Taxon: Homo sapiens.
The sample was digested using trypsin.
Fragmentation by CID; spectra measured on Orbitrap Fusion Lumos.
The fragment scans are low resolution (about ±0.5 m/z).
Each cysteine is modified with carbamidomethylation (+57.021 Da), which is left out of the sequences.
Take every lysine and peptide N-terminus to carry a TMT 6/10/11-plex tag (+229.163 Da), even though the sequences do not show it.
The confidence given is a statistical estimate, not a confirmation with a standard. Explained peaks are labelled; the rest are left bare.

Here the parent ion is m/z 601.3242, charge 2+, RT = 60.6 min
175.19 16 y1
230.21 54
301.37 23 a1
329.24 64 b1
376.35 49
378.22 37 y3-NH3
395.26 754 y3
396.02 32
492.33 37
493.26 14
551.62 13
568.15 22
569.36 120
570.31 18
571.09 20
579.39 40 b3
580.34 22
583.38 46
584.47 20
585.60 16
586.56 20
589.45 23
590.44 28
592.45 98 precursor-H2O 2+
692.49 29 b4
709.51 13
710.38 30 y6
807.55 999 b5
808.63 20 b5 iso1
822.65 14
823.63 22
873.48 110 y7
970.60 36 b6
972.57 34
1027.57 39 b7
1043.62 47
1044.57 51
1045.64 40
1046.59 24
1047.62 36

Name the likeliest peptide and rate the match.
VYSIDYGR
Estimated probability: 99%
Next best: none close

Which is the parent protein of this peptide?
Nuclear valosin-containing protein-like (NVL, O15381), residues 42 to 49.

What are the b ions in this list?
b1, b3, b4, b5, b6 and b7.